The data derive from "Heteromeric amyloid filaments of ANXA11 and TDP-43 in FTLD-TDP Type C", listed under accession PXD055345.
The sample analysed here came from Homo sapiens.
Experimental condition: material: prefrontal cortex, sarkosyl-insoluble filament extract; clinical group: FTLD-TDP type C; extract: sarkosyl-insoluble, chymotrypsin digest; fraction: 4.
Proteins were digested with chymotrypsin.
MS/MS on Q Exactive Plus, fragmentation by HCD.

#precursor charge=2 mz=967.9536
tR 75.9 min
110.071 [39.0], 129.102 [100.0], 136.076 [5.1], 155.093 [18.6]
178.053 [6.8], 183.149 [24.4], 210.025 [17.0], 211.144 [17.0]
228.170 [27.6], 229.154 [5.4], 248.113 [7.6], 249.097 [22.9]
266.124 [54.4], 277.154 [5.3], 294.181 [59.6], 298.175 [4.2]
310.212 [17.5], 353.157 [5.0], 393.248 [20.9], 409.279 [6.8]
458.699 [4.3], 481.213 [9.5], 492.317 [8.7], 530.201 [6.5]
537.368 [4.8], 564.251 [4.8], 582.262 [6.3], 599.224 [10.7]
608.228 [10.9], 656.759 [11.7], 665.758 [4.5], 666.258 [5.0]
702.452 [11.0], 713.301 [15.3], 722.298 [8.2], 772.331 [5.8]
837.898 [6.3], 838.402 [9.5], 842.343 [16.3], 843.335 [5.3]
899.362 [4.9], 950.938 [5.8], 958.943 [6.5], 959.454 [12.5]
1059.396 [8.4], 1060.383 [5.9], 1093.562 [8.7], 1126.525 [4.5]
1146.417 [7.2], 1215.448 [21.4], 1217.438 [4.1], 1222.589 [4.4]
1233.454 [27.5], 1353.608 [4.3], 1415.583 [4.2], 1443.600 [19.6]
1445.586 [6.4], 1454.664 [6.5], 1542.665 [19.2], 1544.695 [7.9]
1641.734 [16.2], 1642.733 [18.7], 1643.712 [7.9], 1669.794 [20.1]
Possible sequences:
1. HQSQTMEGC(+57.02)SSPIVVKF (confidence 99%)
Chemical formula: C82H131N23O27S2; Theoretical neutral mass: 1933.9026 Da; Share of listed intensity explained: 70%; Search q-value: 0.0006; Protein: CUGBP Elav-like family member 2 (CELF2, O95319); Protein positions: 193-209; Observed mass: 1933.893 Da
Marked peaks: y2+ = 294.181; y3+ = 393.248; y4+ = 492.317; y6+ = 702.452; y10+ = 1093.562; y15+ = 1669.794; b2+ = 266.124; b3+ = 353.157; b4+ = 481.213; b5+ = 582.262; b6+ = 713.301; b7+ = 842.343; b8+ = 899.362; b9+ = 1059.396; b9++ = 530.201; b10+ = 1146.417; b11+ = 1233.454; b12++ = 665.758; b13+ = 1443.600; b13++ = 722.298; b14+ = 1542.665; b15+ = 1641.734; y2-NH3+ = 277.154; b2-H2O+ = 248.113; b2-NH3+ = 249.097; b5-H2O+ = 564.251; b11-H2O+ = 1215.448; b11-H2O++ = 608.228; b12-H2O++ = 656.759; precursor-H2O++ = 958.943; precursor-NH3++ = 959.454; int(PI-CO) = 183.149; int(PI) = 211.144; int(VK) = 228.170; int(SPI) = 298.175; int(PIV) = 310.212; int(PIVV) = 409.279; H immonium = 110.071; b12++ iso1 = 666.258; b15+ iso1 = 1642.733